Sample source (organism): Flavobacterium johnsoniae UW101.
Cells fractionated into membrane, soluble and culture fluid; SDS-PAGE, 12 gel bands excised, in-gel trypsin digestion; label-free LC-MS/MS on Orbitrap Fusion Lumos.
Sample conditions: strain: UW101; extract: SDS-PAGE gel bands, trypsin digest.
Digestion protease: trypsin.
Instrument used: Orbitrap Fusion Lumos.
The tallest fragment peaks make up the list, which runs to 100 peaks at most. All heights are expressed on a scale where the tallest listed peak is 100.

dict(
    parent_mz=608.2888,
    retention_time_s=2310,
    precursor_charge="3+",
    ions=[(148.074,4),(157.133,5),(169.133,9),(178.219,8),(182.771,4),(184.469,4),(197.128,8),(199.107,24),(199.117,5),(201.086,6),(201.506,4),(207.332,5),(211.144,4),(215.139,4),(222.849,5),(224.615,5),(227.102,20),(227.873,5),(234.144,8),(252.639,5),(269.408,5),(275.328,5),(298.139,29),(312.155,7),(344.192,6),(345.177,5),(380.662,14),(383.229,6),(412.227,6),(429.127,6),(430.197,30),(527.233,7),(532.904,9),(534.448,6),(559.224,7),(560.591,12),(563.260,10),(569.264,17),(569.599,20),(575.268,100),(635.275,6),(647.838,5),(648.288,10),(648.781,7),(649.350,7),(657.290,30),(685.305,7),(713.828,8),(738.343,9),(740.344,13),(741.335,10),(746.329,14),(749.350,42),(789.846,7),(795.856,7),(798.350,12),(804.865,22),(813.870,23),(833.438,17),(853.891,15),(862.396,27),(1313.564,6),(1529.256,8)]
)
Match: VPEALPVDMPSSTVQSK plus a calcium ion in place of two protons (+37.947 Da), site not determined
Reliability: 90%
Other possibilities: none in contention
Species: Flavobacterium johnsoniae
Neutral mass: 1821.845 Da
Marked peaks:
a2 169.133
b2 197.128
y2 234.144
internal PEA 298.139
y3-H2O 344.192
y3-NH3 345.177
y10++ 559.224
y16+++ 575.268
y12-H2O++ 648.288
y12-NH3++ 648.781
y6 649.350
y12++ 657.290
y13++ 713.828
y14-H2O++ 740.344
y14++ 749.350
y15-H2O++ 804.865
y15++ 813.870
y8 833.438
y16-NH3++ 853.891
y16++ 862.396
y12 1313.564